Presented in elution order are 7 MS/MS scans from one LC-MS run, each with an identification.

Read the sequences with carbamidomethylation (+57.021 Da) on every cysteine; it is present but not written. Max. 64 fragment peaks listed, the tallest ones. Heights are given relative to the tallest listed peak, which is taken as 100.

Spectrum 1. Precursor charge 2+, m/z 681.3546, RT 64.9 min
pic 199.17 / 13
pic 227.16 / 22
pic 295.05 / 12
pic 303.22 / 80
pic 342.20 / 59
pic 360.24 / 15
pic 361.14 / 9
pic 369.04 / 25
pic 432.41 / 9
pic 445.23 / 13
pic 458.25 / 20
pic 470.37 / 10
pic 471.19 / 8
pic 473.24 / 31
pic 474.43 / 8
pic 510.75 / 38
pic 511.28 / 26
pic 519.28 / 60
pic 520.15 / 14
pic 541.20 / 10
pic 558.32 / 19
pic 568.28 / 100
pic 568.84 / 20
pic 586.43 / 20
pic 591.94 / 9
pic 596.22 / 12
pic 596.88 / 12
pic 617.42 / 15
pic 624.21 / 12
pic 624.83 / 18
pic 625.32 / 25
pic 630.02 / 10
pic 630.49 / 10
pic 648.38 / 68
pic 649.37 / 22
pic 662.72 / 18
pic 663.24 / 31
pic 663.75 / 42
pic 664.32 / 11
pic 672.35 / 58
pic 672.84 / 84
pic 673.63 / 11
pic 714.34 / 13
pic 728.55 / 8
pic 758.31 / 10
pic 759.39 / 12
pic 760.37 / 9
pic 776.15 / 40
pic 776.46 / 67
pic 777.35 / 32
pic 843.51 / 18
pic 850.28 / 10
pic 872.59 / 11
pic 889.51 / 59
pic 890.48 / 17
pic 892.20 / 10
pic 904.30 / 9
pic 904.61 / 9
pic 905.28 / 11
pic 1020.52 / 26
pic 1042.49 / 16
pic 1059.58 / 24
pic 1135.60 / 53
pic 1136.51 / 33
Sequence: LLDMLQESEKR
Confidence: firm
Calculated monoisotopic mass: 1360.7021 Da | Share of listed intensity explained: 65% | Order not fixed by the main ion series: K10-R11
Peak assignments:
pic 199.17 / 13 (a_2)
pic 227.16 / 22 (b_2)
pic 295.05 / 12 (?)
pic 303.22 / 80 (y_2)
pic 342.20 / 59 (b_3)
pic 360.24 / 15 (?)
pic 361.14 / 9 (?)
pic 369.04 / 25 (?)
pic 432.41 / 9 (y_3)
pic 445.23 / 13 (a_4 or y_7++)
pic 458.25 / 20 (?)
pic 470.37 / 10 (?)
pic 471.19 / 8 (?)
pic 473.24 / 31 (b_4)
pic 474.43 / 8 (b_4 isotope)
pic 510.75 / 38 (y_8++)
pic 511.28 / 26 (?)
pic 519.28 / 60 (y_4)
pic 520.15 / 14 (y_4 isotope)
pic 541.20 / 10 (?)
pic 558.32 / 19 (a_5)
pic 568.28 / 100 (y_9++ or b_5-H2O)
pic 568.84 / 20 (?)
pic 586.43 / 20 (b_5)
pic 591.94 / 9 (?)
pic 596.22 / 12 (?)
pic 596.88 / 12 (?)
pic 617.42 / 15 (?)
pic 624.21 / 12 (?)
pic 624.83 / 18 (y_10++)
pic 625.32 / 25 (?)
pic 630.02 / 10 (?)
pic 630.49 / 10 (?)
pic 648.38 / 68 (y_5)
pic 649.37 / 22 (y_5 isotope)
pic 662.72 / 18 (?)
pic 663.24 / 31 (?)
pic 663.75 / 42 (?)
pic 664.32 / 11 (?)
pic 672.35 / 58 (?)
pic 672.84 / 84 (parent-H2O++)
pic 673.63 / 11 (?)
pic 714.34 / 13 (b_6)
pic 728.55 / 8 (?)
pic 758.31 / 10 (?)
pic 759.39 / 12 (y_6-NH3)
pic 760.37 / 9 (?)
pic 776.15 / 40 (?)
pic 776.46 / 67 (y_6)
pic 777.35 / 32 (y_6 isotope)
pic 843.51 / 18 (b_7)
pic 850.28 / 10 (?)
pic 872.59 / 11 (?)
pic 889.51 / 59 (y_7)
pic 890.48 / 17 (y_7 isotope)
pic 892.20 / 10 (?)
pic 904.30 / 9 (?)
pic 904.61 / 9 (?)
pic 905.28 / 11 (?)
pic 1020.52 / 26 (y_8)
pic 1042.49 / 16 (b_9-NH3)
pic 1059.58 / 24 (b_9)
pic 1135.60 / 53 (y_9)
pic 1136.51 / 33 (y_9 isotope)

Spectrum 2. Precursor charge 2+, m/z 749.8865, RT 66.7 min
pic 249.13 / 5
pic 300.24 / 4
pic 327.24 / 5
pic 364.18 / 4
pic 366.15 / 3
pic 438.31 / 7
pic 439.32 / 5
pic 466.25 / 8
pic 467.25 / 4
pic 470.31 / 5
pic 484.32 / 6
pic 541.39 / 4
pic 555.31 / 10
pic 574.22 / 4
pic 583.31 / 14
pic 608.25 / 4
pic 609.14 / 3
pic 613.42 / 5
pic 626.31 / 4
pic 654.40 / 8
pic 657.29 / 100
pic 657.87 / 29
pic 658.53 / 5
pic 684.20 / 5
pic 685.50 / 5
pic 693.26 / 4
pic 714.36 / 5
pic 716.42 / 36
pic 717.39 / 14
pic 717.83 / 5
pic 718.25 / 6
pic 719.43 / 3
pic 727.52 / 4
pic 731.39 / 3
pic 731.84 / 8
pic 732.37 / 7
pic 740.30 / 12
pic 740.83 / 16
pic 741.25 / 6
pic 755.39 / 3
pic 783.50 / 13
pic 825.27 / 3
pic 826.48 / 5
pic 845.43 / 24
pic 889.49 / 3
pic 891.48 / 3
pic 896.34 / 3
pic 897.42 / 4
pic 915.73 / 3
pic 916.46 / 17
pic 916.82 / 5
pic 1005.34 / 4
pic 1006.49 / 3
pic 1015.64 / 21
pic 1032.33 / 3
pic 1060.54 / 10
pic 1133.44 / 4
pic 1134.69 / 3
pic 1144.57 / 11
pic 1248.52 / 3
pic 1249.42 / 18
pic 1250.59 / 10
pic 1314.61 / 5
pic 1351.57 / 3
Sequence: IAGLEVAEPTGADAGK
Confidence: good
Calculated monoisotopic mass: 1497.7675 Da | Share of listed intensity explained: 42% | Order not fixed by the main ion series: I1-A2, G3-L4, P9-K16
Peak assignments:
pic 249.13 / 5 (?)
pic 300.24 / 4 (?)
pic 327.24 / 5 (a_4)
pic 364.18 / 4 (?)
pic 366.15 / 3 (?)
pic 438.31 / 7 (?)
pic 439.32 / 5 (?)
pic 466.25 / 8 (b_5-H2O)
pic 467.25 / 4 (?)
pic 470.31 / 5 (?)
pic 484.32 / 6 (b_5)
pic 541.39 / 4 (?)
pic 555.31 / 10 (a_6)
pic 574.22 / 4 (?)
pic 583.31 / 14 (b_6)
pic 608.25 / 4 (?)
pic 609.14 / 3 (?)
pic 613.42 / 5 (?)
pic 626.31 / 4 (?)
pic 654.40 / 8 (b_7)
pic 657.29 / 100 (?)
pic 657.87 / 29 (y_14++)
pic 658.53 / 5 (?)
pic 684.20 / 5 (?)
pic 685.50 / 5 (?)
pic 693.26 / 4 (?)
pic 714.36 / 5 (?)
pic 716.42 / 36 (y_8)
pic 717.39 / 14 (y_8 isotope)
pic 717.83 / 5 (?)
pic 718.25 / 6 (?)
pic 719.43 / 3 (?)
pic 727.52 / 4 (?)
pic 731.39 / 3 (?)
pic 731.84 / 8 (?)
pic 732.37 / 7 (?)
pic 740.30 / 12 (?)
pic 740.83 / 16 (parent-H2O++)
pic 741.25 / 6 (?)
pic 755.39 / 3 (?)
pic 783.50 / 13 (b_8)
pic 825.27 / 3 (?)
pic 826.48 / 5 (?)
pic 845.43 / 24 (y_9)
pic 889.49 / 3 (?)
pic 891.48 / 3 (?)
pic 896.34 / 3 (?)
pic 897.42 / 4 (?)
pic 915.73 / 3 (?)
pic 916.46 / 17 (y_10)
pic 916.82 / 5 (?)
pic 1005.34 / 4 (?)
pic 1006.49 / 3 (?)
pic 1015.64 / 21 (y_11)
pic 1032.33 / 3 (?)
pic 1060.54 / 10 (?)
pic 1133.44 / 4 (?)
pic 1134.69 / 3 (?)
pic 1144.57 / 11 (y_12)
pic 1248.52 / 3 (?)
pic 1249.42 / 18 (?)
pic 1250.59 / 10 (?)
pic 1314.61 / 5 (y_14)
pic 1351.57 / 3 (?)

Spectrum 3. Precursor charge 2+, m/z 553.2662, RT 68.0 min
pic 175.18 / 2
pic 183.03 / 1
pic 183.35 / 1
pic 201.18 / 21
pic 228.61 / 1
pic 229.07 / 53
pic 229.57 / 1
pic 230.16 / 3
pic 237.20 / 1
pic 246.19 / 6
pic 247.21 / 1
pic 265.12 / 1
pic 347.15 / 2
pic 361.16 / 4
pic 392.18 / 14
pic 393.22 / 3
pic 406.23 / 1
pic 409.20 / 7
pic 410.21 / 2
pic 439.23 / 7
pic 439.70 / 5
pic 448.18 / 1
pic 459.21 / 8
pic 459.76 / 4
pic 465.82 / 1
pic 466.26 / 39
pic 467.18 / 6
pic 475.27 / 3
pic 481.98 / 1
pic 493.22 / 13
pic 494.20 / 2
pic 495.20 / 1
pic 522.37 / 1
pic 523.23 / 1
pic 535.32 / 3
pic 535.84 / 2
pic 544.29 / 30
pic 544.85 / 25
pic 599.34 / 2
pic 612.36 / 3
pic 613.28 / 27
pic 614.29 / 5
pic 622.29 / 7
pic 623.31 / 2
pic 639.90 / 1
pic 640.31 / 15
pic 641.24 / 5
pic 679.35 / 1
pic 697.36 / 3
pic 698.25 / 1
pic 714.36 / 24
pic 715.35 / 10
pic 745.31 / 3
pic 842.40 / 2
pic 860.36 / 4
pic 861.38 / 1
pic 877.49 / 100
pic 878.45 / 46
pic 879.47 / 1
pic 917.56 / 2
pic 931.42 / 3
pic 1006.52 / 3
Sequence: VEYTFGYAR
Confidence: firm
Calculated monoisotopic mass: 1104.5240 Da | Share of listed intensity explained: 83% | Order not fixed by the main ion series: none
Peak assignments:
pic 175.18 / 2 (y_1)
pic 183.03 / 1 (?)
pic 183.35 / 1 (?)
pic 201.18 / 21 (a_2)
pic 228.61 / 1 (?)
pic 229.07 / 53 (b_2)
pic 229.57 / 1 (?)
pic 230.16 / 3 (?)
pic 237.20 / 1 (?)
pic 246.19 / 6 (y_2)
pic 247.21 / 1 (?)
pic 265.12 / 1 (?)
pic 347.15 / 2 (?)
pic 361.16 / 4 (?)
pic 392.18 / 14 (b_3)
pic 393.22 / 3 (b_3 isotope)
pic 406.23 / 1 (?)
pic 409.20 / 7 (y_3)
pic 410.21 / 2 (y_3 isotope)
pic 439.23 / 7 (y_7++)
pic 439.70 / 5 (?)
pic 448.18 / 1 (?)
pic 459.21 / 8 (?)
pic 459.76 / 4 (?)
pic 465.82 / 1 (?)
pic 466.26 / 39 (y_4)
pic 467.18 / 6 (y_4 isotope)
pic 475.27 / 3 (b_4-H2O)
pic 481.98 / 1 (?)
pic 493.22 / 13 (b_4)
pic 494.20 / 2 (b_4 isotope)
pic 495.20 / 1 (?)
pic 522.37 / 1 (?)
pic 523.23 / 1 (?)
pic 535.32 / 3 (?)
pic 535.84 / 2 (?)
pic 544.29 / 30 (parent-H2O++)
pic 544.85 / 25 (?)
pic 599.34 / 2 (?)
pic 612.36 / 3 (a_5)
pic 613.28 / 27 (y_5)
pic 614.29 / 5 (y_5 isotope)
pic 622.29 / 7 (b_5-H2O)
pic 623.31 / 2 (b_5-H2O isotope)
pic 639.90 / 1 (?)
pic 640.31 / 15 (b_5)
pic 641.24 / 5 (b_5 isotope)
pic 679.35 / 1 (?)
pic 697.36 / 3 (?)
pic 698.25 / 1 (?)
pic 714.36 / 24 (y_6)
pic 715.35 / 10 (y_6 isotope)
pic 745.31 / 3 (?)
pic 842.40 / 2 (?)
pic 860.36 / 4 (?)
pic 861.38 / 1 (?)
pic 877.49 / 100 (y_7)
pic 878.45 / 46 (y_7 isotope)
pic 879.47 / 1 (?)
pic 917.56 / 2 (?)
pic 931.42 / 3 (b_8)
pic 1006.52 / 3 (y_8)

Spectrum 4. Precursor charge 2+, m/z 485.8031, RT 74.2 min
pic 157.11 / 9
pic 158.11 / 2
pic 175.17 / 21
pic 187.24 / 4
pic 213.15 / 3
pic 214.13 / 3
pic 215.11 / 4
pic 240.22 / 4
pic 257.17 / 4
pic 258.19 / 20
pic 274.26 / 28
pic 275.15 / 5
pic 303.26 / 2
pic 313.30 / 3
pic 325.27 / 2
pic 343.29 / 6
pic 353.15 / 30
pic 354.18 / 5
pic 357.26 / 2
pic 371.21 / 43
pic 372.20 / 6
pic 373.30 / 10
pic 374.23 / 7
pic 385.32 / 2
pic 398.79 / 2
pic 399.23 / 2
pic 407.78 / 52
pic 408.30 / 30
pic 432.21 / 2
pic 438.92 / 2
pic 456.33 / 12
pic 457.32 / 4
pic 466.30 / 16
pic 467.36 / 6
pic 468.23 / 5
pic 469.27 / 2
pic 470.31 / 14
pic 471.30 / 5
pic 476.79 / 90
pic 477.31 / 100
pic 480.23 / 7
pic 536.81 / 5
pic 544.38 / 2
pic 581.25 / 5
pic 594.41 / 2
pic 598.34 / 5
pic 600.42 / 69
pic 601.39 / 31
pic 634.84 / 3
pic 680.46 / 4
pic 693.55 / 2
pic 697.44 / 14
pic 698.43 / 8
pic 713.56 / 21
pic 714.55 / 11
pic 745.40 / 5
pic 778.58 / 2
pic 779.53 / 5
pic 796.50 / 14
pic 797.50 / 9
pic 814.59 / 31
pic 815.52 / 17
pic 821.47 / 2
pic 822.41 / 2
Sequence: GVTLINVVR
Confidence: firm
Calculated monoisotopic mass: 969.5971 Da | Share of listed intensity explained: 69% | Order not fixed by the main ion series: G1-V2, I5-N6
Peak assignments:
pic 157.11 / 9 (b_2)
pic 158.11 / 2 (?)
pic 175.17 / 21 (y_1)
pic 187.24 / 4 (?)
pic 213.15 / 3 (?)
pic 214.13 / 3 (?)
pic 215.11 / 4 (?)
pic 240.22 / 4 (b_3-H2O)
pic 257.17 / 4 (y_2-NH3)
pic 258.19 / 20 (b_3)
pic 274.26 / 28 (y_2)
pic 275.15 / 5 (?)
pic 303.26 / 2 (?)
pic 313.30 / 3 (?)
pic 325.27 / 2 (?)
pic 343.29 / 6 (a_4)
pic 353.15 / 30 (?)
pic 354.18 / 5 (?)
pic 357.26 / 2 (y_6++)
pic 371.21 / 43 (b_4)
pic 372.20 / 6 (b_4 isotope)
pic 373.30 / 10 (y_3)
pic 374.23 / 7 (?)
pic 385.32 / 2 (?)
pic 398.79 / 2 (?)
pic 399.23 / 2 (?)
pic 407.78 / 52 (y_7++)
pic 408.30 / 30 (?)
pic 432.21 / 2 (?)
pic 438.92 / 2 (?)
pic 456.33 / 12 (a_5)
pic 457.32 / 4 (?)
pic 466.30 / 16 (b_5-H2O)
pic 467.36 / 6 (b_5-H2O isotope)
pic 468.23 / 5 (?)
pic 469.27 / 2 (?)
pic 470.31 / 14 (y_4-NH3)
pic 471.30 / 5 (y_4-NH3 isotope)
pic 476.79 / 90 (parent-H2O++)
pic 477.31 / 100 (?)
pic 480.23 / 7 (?)
pic 536.81 / 5 (?)
pic 544.38 / 2 (?)
pic 581.25 / 5 (?)
pic 594.41 / 2 (?)
pic 598.34 / 5 (b_6)
pic 600.42 / 69 (y_5)
pic 601.39 / 31 (y_5 isotope)
pic 634.84 / 3 (?)
pic 680.46 / 4 (b_7-NH3)
pic 693.55 / 2 (?)
pic 697.44 / 14 (b_7)
pic 698.43 / 8 (b_7 isotope)
pic 713.56 / 21 (y_6)
pic 714.55 / 11 (y_6 isotope)
pic 745.40 / 5 (?)
pic 778.58 / 2 (b_8-H2O)
pic 779.53 / 5 (b_8-NH3)
pic 796.50 / 14 (b_8)
pic 797.50 / 9 (?)
pic 814.59 / 31 (y_7)
pic 815.52 / 17 (y_7 isotope)
pic 821.47 / 2 (?)
pic 822.41 / 2 (?)

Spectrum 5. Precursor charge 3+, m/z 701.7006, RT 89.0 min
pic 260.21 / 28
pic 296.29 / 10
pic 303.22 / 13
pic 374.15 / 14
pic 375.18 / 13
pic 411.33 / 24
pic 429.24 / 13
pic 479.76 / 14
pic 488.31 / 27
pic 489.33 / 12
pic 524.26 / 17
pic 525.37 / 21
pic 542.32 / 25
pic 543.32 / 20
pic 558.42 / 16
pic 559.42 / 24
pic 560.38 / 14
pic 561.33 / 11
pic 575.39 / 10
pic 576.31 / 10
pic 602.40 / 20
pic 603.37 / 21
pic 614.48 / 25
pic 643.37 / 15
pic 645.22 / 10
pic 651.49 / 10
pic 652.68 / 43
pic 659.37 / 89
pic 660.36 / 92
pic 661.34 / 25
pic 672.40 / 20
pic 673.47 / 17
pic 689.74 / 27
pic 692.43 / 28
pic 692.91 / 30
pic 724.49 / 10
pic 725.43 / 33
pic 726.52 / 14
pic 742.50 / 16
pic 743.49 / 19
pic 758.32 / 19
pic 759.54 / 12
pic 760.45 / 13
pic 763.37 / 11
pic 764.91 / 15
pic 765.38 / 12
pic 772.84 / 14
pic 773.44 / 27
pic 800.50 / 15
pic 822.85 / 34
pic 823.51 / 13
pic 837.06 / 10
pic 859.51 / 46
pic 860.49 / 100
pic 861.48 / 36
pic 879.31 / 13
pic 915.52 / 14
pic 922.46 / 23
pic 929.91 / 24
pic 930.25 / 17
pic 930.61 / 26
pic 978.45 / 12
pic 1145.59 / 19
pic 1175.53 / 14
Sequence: FPTLVQQSEDLGGKVDEIK
Confidence: good
Calculated monoisotopic mass: 2102.0895 Da | Share of listed intensity explained: 20% | Order not fixed by the main ion series: T3-L4, S8-D10, L11-K14, D16-E17, I18-K19
Peak assignments:
pic 260.21 / 28 (y_2)
pic 296.29 / 10 (?)
pic 303.22 / 13 (?)
pic 374.15 / 14 (?)
pic 375.18 / 13 (?)
pic 411.33 / 24 (?)
pic 429.24 / 13 (?)
pic 479.76 / 14 (y_9++)
pic 488.31 / 27 (?)
pic 489.33 / 12 (?)
pic 524.26 / 17 (?)
pic 525.37 / 21 (?)
pic 542.32 / 25 (?)
pic 543.32 / 20 (?)
pic 558.42 / 16 (b_5)
pic 559.42 / 24 (?)
pic 560.38 / 14 (?)
pic 561.33 / 11 (?)
pic 575.39 / 10 (?)
pic 576.31 / 10 (?)
pic 602.40 / 20 (?)
pic 603.37 / 21 (y_5)
pic 614.48 / 25 (?)
pic 643.37 / 15 (?)
pic 645.22 / 10 (y_12++)
pic 651.49 / 10 (?)
pic 652.68 / 43 (y_18+++)
pic 659.37 / 89 (?)
pic 660.36 / 92 (?)
pic 661.34 / 25 (?)
pic 672.40 / 20 (?)
pic 673.47 / 17 (?)
pic 689.74 / 27 (?)
pic 692.43 / 28 (?)
pic 692.91 / 30 (?)
pic 724.49 / 10 (?)
pic 725.43 / 33 (?)
pic 726.52 / 14 (?)
pic 742.50 / 16 (?)
pic 743.49 / 19 (?)
pic 758.32 / 19 (?)
pic 759.54 / 12 (?)
pic 760.45 / 13 (?)
pic 763.37 / 11 (?)
pic 764.91 / 15 (?)
pic 765.38 / 12 (?)
pic 772.84 / 14 (?)
pic 773.44 / 27 (y_14++)
pic 800.50 / 15 (b_15++)
pic 822.85 / 34 (y_15++)
pic 823.51 / 13 (?)
pic 837.06 / 10 (?)
pic 859.51 / 46 (?)
pic 860.49 / 100 (?)
pic 861.48 / 36 (?)
pic 879.31 / 13 (?)
pic 915.52 / 14 (?)
pic 922.46 / 23 (b_17++)
pic 929.91 / 24 (y_17++)
pic 930.25 / 17 (?)
pic 930.61 / 26 (?)
pic 978.45 / 12 (y_18++)
pic 1145.59 / 19 (b_10)
pic 1175.53 / 14 (?)

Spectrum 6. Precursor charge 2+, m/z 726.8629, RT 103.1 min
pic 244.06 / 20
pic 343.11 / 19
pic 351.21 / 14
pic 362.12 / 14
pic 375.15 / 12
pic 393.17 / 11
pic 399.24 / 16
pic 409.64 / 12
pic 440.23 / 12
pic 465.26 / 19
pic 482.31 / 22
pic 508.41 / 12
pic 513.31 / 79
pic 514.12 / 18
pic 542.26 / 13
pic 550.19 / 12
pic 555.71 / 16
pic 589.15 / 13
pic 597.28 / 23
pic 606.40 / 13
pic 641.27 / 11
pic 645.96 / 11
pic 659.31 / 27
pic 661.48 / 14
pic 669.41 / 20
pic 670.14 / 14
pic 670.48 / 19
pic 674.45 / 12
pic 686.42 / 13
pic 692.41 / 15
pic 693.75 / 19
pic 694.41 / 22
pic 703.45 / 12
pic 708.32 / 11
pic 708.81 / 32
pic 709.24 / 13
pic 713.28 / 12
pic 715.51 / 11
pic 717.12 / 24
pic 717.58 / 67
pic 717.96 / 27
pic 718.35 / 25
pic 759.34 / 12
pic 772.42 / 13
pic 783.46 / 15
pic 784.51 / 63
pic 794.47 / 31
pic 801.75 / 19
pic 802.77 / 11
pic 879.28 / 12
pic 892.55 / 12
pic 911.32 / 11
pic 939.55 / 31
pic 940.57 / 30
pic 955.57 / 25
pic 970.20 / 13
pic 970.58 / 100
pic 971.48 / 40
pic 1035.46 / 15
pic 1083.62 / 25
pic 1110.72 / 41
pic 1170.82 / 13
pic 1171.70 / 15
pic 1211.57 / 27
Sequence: LQQQFNWDVFK
Confidence: good
Calculated monoisotopic mass: 1451.7197 Da | Share of listed intensity explained: 16% | Order not fixed by the main ion series: L1-Q2, F5-N6, V9-K11
Peak assignments:
pic 244.06 / 20 (?)
pic 343.11 / 19 (?)
pic 351.21 / 14 (?)
pic 362.12 / 14 (?)
pic 375.15 / 12 (?)
pic 393.17 / 11 (y_3)
pic 399.24 / 16 (?)
pic 409.64 / 12 (?)
pic 440.23 / 12 (?)
pic 465.26 / 19 (?)
pic 482.31 / 22 (?)
pic 508.41 / 12 (y_4)
pic 513.31 / 79 (?)
pic 514.12 / 18 (?)
pic 542.26 / 13 (?)
pic 550.19 / 12 (?)
pic 555.71 / 16 (?)
pic 589.15 / 13 (?)
pic 597.28 / 23 (?)
pic 606.40 / 13 (y_9++)
pic 641.27 / 11 (?)
pic 645.96 / 11 (?)
pic 659.31 / 27 (?)
pic 661.48 / 14 (?)
pic 669.41 / 20 (?)
pic 670.14 / 14 (?)
pic 670.48 / 19 (?)
pic 674.45 / 12 (?)
pic 686.42 / 13 (?)
pic 692.41 / 15 (?)
pic 693.75 / 19 (?)
pic 694.41 / 22 (y_5)
pic 703.45 / 12 (?)
pic 708.32 / 11 (?)
pic 708.81 / 32 (?)
pic 709.24 / 13 (?)
pic 713.28 / 12 (?)
pic 715.51 / 11 (?)
pic 717.12 / 24 (?)
pic 717.58 / 67 (parent-H2O++)
pic 717.96 / 27 (?)
pic 718.35 / 25 (?)
pic 759.34 / 12 (b_6)
pic 772.42 / 13 (?)
pic 783.46 / 15 (?)
pic 784.51 / 63 (?)
pic 794.47 / 31 (?)
pic 801.75 / 19 (?)
pic 802.77 / 11 (?)
pic 879.28 / 12 (?)
pic 892.55 / 12 (?)
pic 911.32 / 11 (?)
pic 939.55 / 31 (?)
pic 940.57 / 30 (?)
pic 955.57 / 25 (y_7)
pic 970.20 / 13 (?)
pic 970.58 / 100 (?)
pic 971.48 / 40 (?)
pic 1035.46 / 15 (?)
pic 1083.62 / 25 (y_8)
pic 1110.72 / 41 (?)
pic 1170.82 / 13 (?)
pic 1171.70 / 15 (?)
pic 1211.57 / 27 (y_9)

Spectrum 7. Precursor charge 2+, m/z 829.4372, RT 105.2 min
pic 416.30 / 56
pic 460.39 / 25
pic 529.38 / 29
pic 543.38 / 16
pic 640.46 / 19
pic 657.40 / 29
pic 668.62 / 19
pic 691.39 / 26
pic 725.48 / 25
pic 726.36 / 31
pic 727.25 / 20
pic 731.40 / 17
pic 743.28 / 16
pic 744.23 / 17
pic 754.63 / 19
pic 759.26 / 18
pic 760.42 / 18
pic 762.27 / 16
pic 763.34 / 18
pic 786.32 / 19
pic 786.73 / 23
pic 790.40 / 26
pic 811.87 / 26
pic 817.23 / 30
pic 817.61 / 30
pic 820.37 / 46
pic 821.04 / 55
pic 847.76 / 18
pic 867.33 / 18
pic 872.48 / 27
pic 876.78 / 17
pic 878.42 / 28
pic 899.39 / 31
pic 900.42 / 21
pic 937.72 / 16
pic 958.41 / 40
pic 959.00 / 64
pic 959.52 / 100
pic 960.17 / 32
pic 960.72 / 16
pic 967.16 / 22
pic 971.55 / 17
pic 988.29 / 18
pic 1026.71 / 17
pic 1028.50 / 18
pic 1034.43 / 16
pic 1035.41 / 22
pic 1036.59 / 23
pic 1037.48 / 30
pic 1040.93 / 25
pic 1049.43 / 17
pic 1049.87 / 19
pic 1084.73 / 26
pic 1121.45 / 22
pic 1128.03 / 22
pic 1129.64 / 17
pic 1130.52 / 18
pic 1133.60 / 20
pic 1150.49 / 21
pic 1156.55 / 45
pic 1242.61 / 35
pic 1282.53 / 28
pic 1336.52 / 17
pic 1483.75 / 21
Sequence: AASALESEIEQLQIR
Confidence: firm
Calculated monoisotopic mass: 1656.8683 Da | Share of listed intensity explained: 24% | Order not fixed by the main ion series: A1-E6, Q13-I14
Peak assignments:
pic 416.30 / 56 (y_3)
pic 460.39 / 25 (?)
pic 529.38 / 29 (y_4)
pic 543.38 / 16 (b_6)
pic 640.46 / 19 (?)
pic 657.40 / 29 (y_5)
pic 668.62 / 19 (?)
pic 691.39 / 26 (?)
pic 725.48 / 25 (?)
pic 726.36 / 31 (?)
pic 727.25 / 20 (?)
pic 731.40 / 17 (a_8)
pic 743.28 / 16 (?)
pic 744.23 / 17 (?)
pic 754.63 / 19 (?)
pic 759.26 / 18 (b_8)
pic 760.42 / 18 (?)
pic 762.27 / 16 (?)
pic 763.34 / 18 (?)
pic 786.32 / 19 (y_6)
pic 786.73 / 23 (?)
pic 790.40 / 26 (?)
pic 811.87 / 26 (?)
pic 817.23 / 30 (?)
pic 817.61 / 30 (?)
pic 820.37 / 46 (parent-H2O++)
pic 821.04 / 55 (?)
pic 847.76 / 18 (?)
pic 867.33 / 18 (?)
pic 872.48 / 27 (b_9)
pic 876.78 / 17 (?)
pic 878.42 / 28 (?)
pic 899.39 / 31 (y_7)
pic 900.42 / 21 (y_7 isotope)
pic 937.72 / 16 (?)
pic 958.41 / 40 (?)
pic 959.00 / 64 (?)
pic 959.52 / 100 (?)
pic 960.17 / 32 (?)
pic 960.72 / 16 (?)
pic 967.16 / 22 (?)
pic 971.55 / 17 (?)
pic 988.29 / 18 (?)
pic 1026.71 / 17 (?)
pic 1028.50 / 18 (y_8)
pic 1034.43 / 16 (?)
pic 1035.41 / 22 (?)
pic 1036.59 / 23 (?)
pic 1037.48 / 30 (?)
pic 1040.93 / 25 (?)
pic 1049.43 / 17 (?)
pic 1049.87 / 19 (?)
pic 1084.73 / 26 (?)
pic 1121.45 / 22 (?)
pic 1128.03 / 22 (?)
pic 1129.64 / 17 (b_11)
pic 1130.52 / 18 (?)
pic 1133.60 / 20 (?)
pic 1150.49 / 21 (?)
pic 1156.55 / 45 (?)
pic 1242.61 / 35 (b_12)
pic 1282.53 / 28 (?)
pic 1336.52 / 17 (?)
pic 1483.75 / 21 (b_14)

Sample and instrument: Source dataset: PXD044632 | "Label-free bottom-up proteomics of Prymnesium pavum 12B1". Source organism: Prymnesium parvum. Conditions of this sample: strain: 12B1; material: lyophilized cell pellet; extract: tryptic peptides (urea/SDS lysate). Proteins were proteolysed with trypsin. Acquisition: CID on Orbitrap Fusion. Fragment tolerance: 0.5 m/z.